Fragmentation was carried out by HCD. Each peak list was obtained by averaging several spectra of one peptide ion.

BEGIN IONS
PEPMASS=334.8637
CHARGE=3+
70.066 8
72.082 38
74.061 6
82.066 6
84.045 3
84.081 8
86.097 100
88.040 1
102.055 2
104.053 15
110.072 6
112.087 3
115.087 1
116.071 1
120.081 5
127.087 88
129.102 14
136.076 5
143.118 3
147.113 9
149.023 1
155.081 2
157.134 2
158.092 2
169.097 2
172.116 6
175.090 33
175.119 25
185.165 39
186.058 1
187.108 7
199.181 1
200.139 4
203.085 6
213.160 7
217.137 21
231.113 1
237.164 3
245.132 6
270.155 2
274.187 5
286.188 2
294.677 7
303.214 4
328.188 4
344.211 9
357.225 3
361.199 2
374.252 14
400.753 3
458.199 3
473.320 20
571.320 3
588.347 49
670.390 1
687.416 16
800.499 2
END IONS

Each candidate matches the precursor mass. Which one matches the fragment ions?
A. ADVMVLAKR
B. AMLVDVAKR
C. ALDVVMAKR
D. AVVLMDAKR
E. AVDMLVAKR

Answer: B, AMLVDVAKR. Per candidate, the matched b and y ions number 3 for A, 12 for B, 3 for C, 3 for D and 5 for E.

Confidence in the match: 99%
Identified fragments: 72.082: immonium V | 84.081: immonium K-NH3 | 86.097: immonium L/I | 88.040: immonium D | 104.053: immonium M | 112.087: immonium R-NH3 | 158.092: y1-NH3 | 175.090: a2 | 175.119: y1 | 185.165: int LV-CO | 200.139: int AK | 203.085: b2 | 213.160: int LV | 217.137: int ML-CO | 237.164: y4++ | 245.132: int ML | 286.188: y2-NH3 | 294.677: y5++ | 303.214: y2 | 328.188: int LVD | 344.211: y6++ | 357.225: y3-NH3 | 374.252: y3 | 400.753: y7++ | 473.320: y4 | 571.320: y5-NH3 | 588.347: y5 | 670.390: y6-NH3 | 687.416: y6 | 800.499: y7